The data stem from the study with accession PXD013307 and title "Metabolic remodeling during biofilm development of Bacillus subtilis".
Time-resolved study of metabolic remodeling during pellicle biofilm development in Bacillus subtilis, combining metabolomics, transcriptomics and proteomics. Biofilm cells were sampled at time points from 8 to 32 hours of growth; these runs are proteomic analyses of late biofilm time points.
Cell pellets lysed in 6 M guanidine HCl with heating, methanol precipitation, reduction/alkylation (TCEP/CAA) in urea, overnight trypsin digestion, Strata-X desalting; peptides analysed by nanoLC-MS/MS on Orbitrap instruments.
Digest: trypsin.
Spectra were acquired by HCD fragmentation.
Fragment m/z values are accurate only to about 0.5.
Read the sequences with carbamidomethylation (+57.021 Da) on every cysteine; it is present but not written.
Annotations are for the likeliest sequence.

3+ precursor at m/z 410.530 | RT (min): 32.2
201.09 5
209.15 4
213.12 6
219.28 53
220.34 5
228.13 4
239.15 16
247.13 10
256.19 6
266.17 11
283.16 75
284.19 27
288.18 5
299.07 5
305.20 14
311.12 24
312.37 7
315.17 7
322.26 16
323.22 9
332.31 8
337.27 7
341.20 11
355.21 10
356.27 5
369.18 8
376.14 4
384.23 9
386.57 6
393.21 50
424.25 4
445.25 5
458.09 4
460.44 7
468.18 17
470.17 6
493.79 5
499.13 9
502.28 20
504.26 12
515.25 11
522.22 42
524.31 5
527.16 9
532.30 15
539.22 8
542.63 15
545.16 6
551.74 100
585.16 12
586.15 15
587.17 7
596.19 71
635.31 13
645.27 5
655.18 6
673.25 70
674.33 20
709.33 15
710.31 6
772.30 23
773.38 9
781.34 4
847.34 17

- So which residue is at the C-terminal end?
  K, lysine.

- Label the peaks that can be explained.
  355.21 y3 +AHK
515.25 y4 +C
586.15 y5 +A
673.25 y6 +S
772.30 y7 +V
386.57 y7++
311.12 b2 +FY
458.09 b3 +F
266.17 y2-H2O
539.22 b4-H2O
283.16 a2
587.17 y5 M+1
674.33 y6 M+1
773.38 y7 M+1

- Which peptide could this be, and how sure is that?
  FYFVSACAHK, probability 0.99

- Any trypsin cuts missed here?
  Missed sites: 0.

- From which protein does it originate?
  4-deoxy-L-threo-5-hexosulose-uronate ketol-isomerase (kduI, P50843), residues 123 to 132.